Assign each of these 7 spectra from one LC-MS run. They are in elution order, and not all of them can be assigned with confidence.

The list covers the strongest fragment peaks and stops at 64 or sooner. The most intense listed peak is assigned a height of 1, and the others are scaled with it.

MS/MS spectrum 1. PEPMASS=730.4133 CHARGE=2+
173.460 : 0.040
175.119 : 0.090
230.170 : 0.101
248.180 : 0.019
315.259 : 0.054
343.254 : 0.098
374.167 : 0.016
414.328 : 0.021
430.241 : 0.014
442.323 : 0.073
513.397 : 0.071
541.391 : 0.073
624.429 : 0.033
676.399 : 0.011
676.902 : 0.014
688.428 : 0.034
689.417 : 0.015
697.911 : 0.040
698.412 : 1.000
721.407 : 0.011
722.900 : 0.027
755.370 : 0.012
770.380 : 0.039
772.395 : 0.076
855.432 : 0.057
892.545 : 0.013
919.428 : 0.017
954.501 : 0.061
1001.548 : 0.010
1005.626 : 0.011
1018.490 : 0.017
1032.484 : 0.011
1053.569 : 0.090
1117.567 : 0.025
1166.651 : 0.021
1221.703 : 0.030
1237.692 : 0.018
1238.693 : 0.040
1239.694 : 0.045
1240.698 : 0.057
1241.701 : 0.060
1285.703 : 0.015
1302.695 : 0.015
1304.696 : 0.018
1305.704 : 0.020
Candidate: (tmt)-IVVM(ox)PGGGITDR
Match probability: 0.90
Fragment ions:
| m/z | ion |
|---|---|
| 175.12 | y1 |
| 772.40 | y8 |
| 919.43 | y9 |
| 1018.49 | y10 |
| 1117.57 | y11 |
| 343.25 | b1 |
| 442.32 | b2 |
| 541.39 | b3 |
| 688.43 | b4 |
| 1285.70 | b11 |
| 374.17 | y3-NH3 |
| 755.37 | y8-NH3 |
| 855.43 | y9-CH4SO |
| 954.50 | y10-CH4SO |
| 1053.57 | y11-CH4SO |
| 624.43 | b4-CH4SO |
| 892.55 | b8-CH4SO |
| 1005.63 | b9-CH4SO |
| 1221.70 | b11-CH4SO |
| 315.26 | a1 |
| 414.33 | a2 |
| 513.40 | a3 |
| 698.41 | precursor-CH4SO++ |
| 721.41 | precursor-H2O++ |
| 230.17 | intact tag |

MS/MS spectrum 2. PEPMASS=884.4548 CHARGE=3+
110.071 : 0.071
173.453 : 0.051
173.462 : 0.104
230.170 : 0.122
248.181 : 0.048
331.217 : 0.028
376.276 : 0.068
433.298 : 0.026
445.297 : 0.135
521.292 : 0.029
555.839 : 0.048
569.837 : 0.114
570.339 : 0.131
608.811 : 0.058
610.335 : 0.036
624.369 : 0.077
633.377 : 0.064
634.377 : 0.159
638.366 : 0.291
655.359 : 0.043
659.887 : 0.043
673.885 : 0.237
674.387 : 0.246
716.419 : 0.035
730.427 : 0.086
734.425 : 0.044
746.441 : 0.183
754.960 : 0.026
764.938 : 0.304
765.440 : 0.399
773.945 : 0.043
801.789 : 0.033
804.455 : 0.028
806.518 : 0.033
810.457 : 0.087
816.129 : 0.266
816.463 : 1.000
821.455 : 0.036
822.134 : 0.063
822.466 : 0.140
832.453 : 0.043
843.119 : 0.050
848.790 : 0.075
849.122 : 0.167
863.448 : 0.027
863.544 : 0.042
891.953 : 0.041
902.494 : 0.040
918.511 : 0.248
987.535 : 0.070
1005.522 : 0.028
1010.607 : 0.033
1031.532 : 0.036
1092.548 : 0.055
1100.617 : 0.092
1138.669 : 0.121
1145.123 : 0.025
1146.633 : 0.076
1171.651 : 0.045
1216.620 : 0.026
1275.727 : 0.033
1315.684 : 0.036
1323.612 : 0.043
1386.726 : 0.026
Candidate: unassigned

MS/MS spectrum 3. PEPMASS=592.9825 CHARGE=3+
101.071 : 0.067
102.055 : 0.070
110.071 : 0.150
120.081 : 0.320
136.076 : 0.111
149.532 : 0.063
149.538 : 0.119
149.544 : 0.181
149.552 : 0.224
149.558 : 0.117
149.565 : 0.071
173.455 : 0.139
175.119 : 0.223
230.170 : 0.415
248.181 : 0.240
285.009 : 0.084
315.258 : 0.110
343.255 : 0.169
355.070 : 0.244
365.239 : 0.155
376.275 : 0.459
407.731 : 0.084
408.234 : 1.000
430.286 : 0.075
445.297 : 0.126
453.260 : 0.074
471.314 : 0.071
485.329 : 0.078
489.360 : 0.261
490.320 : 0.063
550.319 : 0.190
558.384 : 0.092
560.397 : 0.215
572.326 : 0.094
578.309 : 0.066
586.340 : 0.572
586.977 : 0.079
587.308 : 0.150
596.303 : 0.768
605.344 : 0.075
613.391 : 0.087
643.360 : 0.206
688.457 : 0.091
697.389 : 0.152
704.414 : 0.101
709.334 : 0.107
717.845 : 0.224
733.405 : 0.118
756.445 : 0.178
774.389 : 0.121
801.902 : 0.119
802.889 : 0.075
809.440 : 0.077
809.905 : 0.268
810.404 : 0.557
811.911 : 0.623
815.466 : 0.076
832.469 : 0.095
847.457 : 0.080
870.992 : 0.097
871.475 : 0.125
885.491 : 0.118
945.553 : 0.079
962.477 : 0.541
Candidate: no reliable match

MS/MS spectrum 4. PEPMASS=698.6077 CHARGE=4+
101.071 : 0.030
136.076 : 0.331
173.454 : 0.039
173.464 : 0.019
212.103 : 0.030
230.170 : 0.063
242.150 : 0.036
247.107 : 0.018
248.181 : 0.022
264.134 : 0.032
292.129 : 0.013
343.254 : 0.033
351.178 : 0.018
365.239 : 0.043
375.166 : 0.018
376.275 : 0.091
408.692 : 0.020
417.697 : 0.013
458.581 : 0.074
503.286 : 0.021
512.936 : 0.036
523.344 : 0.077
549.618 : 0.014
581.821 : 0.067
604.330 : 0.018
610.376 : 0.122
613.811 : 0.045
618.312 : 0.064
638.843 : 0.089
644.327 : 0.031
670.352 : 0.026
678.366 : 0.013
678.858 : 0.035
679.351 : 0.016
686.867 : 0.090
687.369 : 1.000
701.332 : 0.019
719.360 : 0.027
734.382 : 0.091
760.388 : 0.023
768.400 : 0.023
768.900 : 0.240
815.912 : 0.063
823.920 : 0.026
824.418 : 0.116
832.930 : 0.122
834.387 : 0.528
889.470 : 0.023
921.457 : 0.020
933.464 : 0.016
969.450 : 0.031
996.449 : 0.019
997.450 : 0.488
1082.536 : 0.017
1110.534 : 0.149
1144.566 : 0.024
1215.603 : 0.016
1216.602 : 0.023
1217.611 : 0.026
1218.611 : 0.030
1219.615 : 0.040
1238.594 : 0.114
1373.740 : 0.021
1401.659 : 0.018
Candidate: none found

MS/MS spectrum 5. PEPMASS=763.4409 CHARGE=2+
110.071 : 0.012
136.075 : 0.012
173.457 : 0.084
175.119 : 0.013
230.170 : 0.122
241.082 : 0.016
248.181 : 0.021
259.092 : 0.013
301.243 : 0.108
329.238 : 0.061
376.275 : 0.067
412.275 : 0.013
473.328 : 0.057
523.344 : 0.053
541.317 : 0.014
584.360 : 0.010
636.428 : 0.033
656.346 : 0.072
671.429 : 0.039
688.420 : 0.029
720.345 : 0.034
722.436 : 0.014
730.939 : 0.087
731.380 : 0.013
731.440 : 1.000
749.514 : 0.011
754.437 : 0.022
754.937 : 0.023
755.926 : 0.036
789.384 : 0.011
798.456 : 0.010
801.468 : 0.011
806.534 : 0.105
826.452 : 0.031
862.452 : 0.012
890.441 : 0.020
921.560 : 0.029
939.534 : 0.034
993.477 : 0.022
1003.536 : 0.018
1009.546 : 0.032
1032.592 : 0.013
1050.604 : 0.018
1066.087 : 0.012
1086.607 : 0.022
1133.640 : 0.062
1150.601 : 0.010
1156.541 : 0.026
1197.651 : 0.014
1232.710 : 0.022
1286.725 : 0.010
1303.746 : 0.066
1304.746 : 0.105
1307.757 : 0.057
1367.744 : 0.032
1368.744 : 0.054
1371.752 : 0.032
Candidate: (tmt)-VRNC(cam)MLFK(tmt)
Match probability: 0.55
Fragment ions:
| m/z | ion |
|---|---|
| 376.28 | y1 |
| 523.34 | y2 |
| 636.43 | y3 |
| 1197.65 | y7 |
| 329.24 | b1 |
| 1003.54 | b6 |
| 1150.60 | b7 |
| 301.24 | a1 |
| 754.44 | precursor-H2O++ |
| 230.17 | intact tag |
| 754.94 | precursor-H2O++ 13C |

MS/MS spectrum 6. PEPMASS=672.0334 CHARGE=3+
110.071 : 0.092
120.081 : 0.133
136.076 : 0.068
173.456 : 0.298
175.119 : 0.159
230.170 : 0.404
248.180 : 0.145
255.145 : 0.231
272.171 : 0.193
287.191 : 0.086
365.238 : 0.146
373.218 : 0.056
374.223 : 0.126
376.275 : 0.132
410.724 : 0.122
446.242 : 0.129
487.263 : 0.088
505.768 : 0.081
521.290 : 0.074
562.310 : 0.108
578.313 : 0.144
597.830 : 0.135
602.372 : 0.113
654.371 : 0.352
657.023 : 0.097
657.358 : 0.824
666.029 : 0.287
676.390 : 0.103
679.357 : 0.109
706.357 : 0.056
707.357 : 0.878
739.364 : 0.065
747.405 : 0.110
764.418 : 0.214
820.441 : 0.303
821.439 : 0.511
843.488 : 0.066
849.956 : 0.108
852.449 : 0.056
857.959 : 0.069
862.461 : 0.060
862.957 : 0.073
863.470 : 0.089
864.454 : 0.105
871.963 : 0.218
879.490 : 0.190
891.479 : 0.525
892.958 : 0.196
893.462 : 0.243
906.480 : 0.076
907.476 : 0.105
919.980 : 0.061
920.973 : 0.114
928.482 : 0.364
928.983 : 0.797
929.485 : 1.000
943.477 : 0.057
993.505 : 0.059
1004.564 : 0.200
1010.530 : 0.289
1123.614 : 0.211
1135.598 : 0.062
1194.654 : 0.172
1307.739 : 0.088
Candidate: (tmt)-ELAHMQALAEEWK(tmt)
Match probability: 0.90
Fragment ions:
| m/z | ion |
|---|---|
| 376.28 | y1 |
| 820.44 | y4 |
| 410.72 | y4++ |
| 891.48 | y5 |
| 446.24 | y5++ |
| 1004.56 | y6 |
| 1010.53 | b7 |
| 505.77 | b7++ |
| 1123.61 | b8 |
| 562.31 | b8++ |
| 1194.65 | b9 |
| 597.83 | b9++ |
| 993.51 | b7-NH3 |
| 666.03 | precursor-H2O+++ |
| 110.07 | immonium H |
| 230.17 | intact tag |

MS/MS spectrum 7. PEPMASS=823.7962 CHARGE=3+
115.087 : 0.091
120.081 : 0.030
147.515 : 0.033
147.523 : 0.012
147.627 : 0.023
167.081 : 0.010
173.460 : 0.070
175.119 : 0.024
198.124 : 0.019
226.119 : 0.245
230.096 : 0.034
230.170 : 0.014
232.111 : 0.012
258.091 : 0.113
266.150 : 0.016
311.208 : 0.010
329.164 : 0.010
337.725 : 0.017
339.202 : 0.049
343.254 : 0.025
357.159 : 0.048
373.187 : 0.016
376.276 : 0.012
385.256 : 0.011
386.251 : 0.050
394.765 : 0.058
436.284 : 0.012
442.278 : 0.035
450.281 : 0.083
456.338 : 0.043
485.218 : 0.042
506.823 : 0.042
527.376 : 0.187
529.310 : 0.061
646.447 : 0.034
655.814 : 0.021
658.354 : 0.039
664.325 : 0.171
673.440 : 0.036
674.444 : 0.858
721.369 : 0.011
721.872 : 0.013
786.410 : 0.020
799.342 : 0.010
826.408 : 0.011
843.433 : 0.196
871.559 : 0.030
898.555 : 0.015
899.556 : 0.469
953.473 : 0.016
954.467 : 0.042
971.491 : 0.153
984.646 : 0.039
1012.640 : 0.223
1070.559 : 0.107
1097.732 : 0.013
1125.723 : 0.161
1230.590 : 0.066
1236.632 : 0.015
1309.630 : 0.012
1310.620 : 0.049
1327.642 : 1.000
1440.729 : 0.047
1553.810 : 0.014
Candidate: no confident match

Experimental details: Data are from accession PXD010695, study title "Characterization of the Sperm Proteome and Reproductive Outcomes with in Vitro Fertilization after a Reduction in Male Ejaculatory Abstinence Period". The biological material was derived from Homo sapiens. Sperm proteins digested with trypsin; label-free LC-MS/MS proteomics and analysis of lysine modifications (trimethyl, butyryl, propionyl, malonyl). Conditions of this sample: material: sperm from semen; clinical group: normal. Protein digestion was performed with trypsin. Instrument and fragmentation method: Orbitrap Fusion, HCD.